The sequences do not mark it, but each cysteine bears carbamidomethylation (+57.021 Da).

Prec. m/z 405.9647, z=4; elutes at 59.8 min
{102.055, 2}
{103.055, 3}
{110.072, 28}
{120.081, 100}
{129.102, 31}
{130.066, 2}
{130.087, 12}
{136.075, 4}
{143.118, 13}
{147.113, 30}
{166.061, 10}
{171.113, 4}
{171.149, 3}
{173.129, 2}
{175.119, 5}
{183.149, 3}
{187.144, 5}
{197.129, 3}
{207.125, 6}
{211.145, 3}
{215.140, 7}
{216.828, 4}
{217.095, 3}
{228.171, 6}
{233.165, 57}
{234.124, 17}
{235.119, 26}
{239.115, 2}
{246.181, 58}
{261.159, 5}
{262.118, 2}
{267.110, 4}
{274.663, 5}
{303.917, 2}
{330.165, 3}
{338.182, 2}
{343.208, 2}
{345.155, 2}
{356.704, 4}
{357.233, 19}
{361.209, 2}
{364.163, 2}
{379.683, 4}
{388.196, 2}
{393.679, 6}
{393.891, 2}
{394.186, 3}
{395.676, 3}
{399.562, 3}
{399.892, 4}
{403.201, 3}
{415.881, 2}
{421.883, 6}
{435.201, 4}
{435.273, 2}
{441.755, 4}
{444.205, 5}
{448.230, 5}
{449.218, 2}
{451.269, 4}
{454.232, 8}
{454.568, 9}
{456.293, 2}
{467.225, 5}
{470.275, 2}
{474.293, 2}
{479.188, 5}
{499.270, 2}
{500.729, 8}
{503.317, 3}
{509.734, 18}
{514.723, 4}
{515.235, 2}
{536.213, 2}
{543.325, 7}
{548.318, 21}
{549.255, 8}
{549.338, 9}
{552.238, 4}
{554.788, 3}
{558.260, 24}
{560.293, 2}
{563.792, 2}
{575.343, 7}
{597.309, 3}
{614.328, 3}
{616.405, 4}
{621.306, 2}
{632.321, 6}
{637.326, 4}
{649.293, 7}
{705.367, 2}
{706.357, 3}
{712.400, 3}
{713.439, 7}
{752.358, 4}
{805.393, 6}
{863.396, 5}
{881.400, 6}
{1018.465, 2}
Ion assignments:
  147.113 y1
  246.181 y2
  361.209 y3
  474.293 y4
  575.343 y5
  712.400 y6
  356.704 y6 2+
  441.755 y8 2+
  499.270 y9 2+
  563.792 y10 2+
  632.321 y11 2+
  421.883 y11 3+
  454.232 y12 3+
  261.159 b2
  129.102 y1-H2O
  130.087 y1-NH3
  228.171 y2-H2O
  554.788 y10-H2O 2+
  233.165 a2
  143.118 GI-CO internal
  171.113 GI internal
  183.149 IP-CO internal
  187.144 TI-CO internal
  197.129 TI-H2O internal
  207.125 PH-CO internal
  211.145 IP internal
  215.140 TI internal
  235.119 PH internal
  239.115 HT internal
  267.110 HE internal
  330.165 TID internal
  364.163 PHE internal
  467.225 HTID internal
  479.188 PHEN(deam) internal
  536.213 PHEN(deam)G internal
  649.293 PHEN(deam)GI internal
  102.055 imm E
  110.072 imm H
  120.081 imm F
  454.568 y12 3+ isotope
Proposed peptides:
  FIPHEN(deam)GIHTIDVK (98%)
Elemental formula: C74H113N19O22
Theoretical neutral mass: 1619.8308 Da
Precursor error: -0.7 ppm
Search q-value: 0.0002

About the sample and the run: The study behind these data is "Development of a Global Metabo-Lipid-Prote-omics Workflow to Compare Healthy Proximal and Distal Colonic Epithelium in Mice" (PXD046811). Source species: Mus musculus. Sample conditions: genotype: wild type; health: healthy. Digestion was done with trypsin. Mass spectrometer: Q Exactive HF-X. Fragmentation method: HCD.